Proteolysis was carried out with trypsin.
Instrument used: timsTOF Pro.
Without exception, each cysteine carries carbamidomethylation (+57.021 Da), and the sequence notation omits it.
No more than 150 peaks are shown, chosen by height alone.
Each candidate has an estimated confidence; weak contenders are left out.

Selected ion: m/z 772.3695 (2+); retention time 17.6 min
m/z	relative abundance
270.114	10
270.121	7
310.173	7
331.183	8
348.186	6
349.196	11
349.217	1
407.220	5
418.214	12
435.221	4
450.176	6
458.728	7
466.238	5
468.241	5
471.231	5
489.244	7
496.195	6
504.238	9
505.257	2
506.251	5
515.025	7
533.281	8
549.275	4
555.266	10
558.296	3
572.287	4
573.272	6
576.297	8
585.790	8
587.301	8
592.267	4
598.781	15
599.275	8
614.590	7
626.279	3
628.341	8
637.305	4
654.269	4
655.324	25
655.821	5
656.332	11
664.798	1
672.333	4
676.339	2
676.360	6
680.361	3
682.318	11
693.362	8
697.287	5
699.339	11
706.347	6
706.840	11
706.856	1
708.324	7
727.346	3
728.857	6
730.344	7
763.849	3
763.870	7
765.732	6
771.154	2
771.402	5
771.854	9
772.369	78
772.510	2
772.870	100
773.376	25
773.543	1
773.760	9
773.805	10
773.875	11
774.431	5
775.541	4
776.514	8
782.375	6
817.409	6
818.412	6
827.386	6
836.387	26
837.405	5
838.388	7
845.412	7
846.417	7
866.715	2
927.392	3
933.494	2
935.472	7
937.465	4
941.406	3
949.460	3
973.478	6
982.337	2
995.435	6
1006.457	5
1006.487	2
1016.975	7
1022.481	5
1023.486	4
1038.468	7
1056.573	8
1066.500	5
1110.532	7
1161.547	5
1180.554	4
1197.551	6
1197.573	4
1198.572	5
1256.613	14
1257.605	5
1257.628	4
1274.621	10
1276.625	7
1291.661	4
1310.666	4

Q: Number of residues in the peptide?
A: 14 amino acid residues.

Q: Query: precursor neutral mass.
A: Neutral mass = 2 × (m/z − 1.00728) = 1542.724 Da.

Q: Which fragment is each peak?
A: 270.121 y2 | 348.186 b3 | 435.221 b4 | 466.238 internal VHQT | 468.241 y8²⁺ | 504.238 b5-H2O | 555.266 y10²⁺ | 598.781 y11²⁺ | 655.324 y12²⁺ | 655.821 y12²⁺ isotope | 682.318 y6-NH3 | 699.339 y6 | 706.347 b13²⁺ | 728.857 y13²⁺ | 763.870 p-NH3²⁺ | 772.369 p²⁺ | 772.870 p²⁺ isotope | 773.376 p²⁺ 2nd isotope | 817.409 a8 | 818.412 a8 isotope | 827.386 b8-H2O | 836.387 y7 | 845.412 b8 | 846.417 b8 isotope | 935.472 y8 | 973.478 b9 | 1022.481 y9 | 1023.486 y9 isotope | 1161.547 b11 | 1256.613 b12-H2O | 1257.605 b12-H2O isotope | 1274.621 b12

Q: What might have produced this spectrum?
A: SFISSSVHQTSLHN [0.99]

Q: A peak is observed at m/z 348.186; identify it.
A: The ion observed at m/z 348.186 is b3. It represents the first 3 residues (SFI), charge 1+.

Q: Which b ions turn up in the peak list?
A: b3, b4, b8, b9, b11, b12 and b13.

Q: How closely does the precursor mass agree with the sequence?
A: Computed m/z 772.3786, giving -11.8 ppm error.